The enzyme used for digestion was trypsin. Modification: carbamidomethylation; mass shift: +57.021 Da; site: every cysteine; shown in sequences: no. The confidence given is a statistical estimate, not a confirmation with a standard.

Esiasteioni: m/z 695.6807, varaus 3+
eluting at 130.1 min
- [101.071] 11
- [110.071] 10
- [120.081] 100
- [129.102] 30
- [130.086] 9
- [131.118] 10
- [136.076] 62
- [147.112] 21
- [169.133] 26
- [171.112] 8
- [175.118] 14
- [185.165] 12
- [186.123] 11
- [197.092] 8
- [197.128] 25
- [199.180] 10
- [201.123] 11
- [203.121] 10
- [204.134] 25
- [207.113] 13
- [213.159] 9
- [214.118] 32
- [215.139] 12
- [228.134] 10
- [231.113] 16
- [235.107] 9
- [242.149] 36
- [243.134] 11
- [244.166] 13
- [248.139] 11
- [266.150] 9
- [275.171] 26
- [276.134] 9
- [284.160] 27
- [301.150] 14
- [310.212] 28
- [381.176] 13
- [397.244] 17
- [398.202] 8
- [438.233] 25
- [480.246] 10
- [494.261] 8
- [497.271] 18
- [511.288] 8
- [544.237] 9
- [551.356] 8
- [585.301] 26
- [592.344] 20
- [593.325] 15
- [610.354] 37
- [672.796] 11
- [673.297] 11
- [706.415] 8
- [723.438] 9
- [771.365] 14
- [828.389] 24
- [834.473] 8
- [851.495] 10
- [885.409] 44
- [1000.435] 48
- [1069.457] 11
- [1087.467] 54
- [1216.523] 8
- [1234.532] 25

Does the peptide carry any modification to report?
Yes, the following: deamidation on N11.

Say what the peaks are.
120.08 [immonium F] | 136.08 [immonium Y] | 1087.47 [y(11)] | 1000.44 [y(10)] | 885.41 [y(9)] | 610.35 [b(6)] | 242.15 [int. IQ] | 214.12 [b(2)] | 129.10 [y(1)-18] | 310.21 [int. PVI] | 284.16 [int. SPV] | 169.13 [int. PV-28] | 585.30 [y(5)] | 275.17 [y(3)] | 1234.53 [y(12)] | 438.23 [y(4)] | 204.13 [y(2)] | 197.13 [int. PV] | 828.39 [y(8)] | 147.11 [y(1)] | 592.34 [b(6)-18] | 497.27 [b(5)] | 397.24 [int. SPVI] | 593.33 [b(6)-17] | 771.37 [y(7)] | 301.15 [b(3)] | 381.18 [b(4)-17] | 207.11 [int. FS-28] | 185.17 [int. VI-28] | 673.30 [y(13)-18^2+ isotope] | 248.14 [int. QF-28] | 101.07 [immonium Q] | 186.12 [a(2)] | 1069.46 [y(11)-18] | 672.80 [y(13)-18^2+] | 851.50 [b(8)] | 480.25 [b(5)-17] | 235.11 [int. FS] | 130.09 [y(1)-17] | 213.16 [int. VI] | 544.24 [y(11)^2+] | 266.15 [int. SPV-18] | 723.44 [b(7)] | 276.13 [int. QF] | 834.47 [b(8)-17] | 551.36 [int. PVIIQ] | 1216.52 [y(12)-18] | 706.42 [b(7)-17] | 398.20 [b(4)] | 197.09 [b(2)-17]

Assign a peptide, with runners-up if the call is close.
VNSPVIIQFSN(deam)GGGEFYAGK (confidence 0.99)

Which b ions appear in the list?
b2, b3, b4, b5, b6, b7 and b8.

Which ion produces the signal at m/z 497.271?
The ion b(5) gives the peak at m/z 497.271; it corresponds to the first 5 residues (VNSPV), charge 1+.

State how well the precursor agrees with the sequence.
The mass error is -0.6 ppm, as the calculated m/z is 695.6811.